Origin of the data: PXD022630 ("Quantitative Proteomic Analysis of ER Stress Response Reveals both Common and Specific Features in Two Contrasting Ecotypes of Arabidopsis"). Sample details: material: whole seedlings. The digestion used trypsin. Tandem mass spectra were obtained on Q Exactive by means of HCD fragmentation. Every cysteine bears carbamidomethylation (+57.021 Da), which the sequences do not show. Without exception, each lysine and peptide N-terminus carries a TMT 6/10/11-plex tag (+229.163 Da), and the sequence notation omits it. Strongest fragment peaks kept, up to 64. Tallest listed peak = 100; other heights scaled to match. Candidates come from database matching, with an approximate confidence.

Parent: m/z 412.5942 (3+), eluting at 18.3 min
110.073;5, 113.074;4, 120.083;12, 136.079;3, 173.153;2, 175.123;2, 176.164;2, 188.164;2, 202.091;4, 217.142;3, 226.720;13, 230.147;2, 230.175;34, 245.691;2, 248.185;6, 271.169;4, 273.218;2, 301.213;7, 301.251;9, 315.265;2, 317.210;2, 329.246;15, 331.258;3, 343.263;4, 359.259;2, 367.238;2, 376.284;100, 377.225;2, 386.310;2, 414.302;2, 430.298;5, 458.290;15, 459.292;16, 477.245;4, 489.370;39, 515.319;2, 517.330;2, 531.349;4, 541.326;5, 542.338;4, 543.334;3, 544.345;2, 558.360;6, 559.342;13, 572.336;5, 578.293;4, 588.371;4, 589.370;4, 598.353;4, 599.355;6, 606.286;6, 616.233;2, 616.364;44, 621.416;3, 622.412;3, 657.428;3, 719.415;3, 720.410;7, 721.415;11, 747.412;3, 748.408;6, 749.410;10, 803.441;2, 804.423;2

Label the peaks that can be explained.
- whole tag, 230.175
- a(1), 301.251
- b(1), 329.246
- y(1)-NH3, 359.259
- y(1), 376.284
- a(2), 430.298
- b(2), 458.290
- y(2), 489.370
- a(3), 531.349
- b(3)-H2O, 541.326
- b(3), 559.342
- a(4), 588.371
- b(4)-H2O, 598.353
- b(4), 616.364
- a(5), 719.415
- b(5), 747.412

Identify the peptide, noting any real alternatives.
VETGMIK
Match confidence: 99%

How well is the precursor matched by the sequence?
Calculated m/z 412.5860 implies an error of +19.9 ppm.

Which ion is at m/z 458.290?
The peak at m/z 458.290 is the ion b(2), which here means the first 2 residues (VE), charge 1+.

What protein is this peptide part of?
Elongation factor 1-alpha 1 (A1, P0DH99), residues 255 to 261 (other genes whose proteins hold it: 2).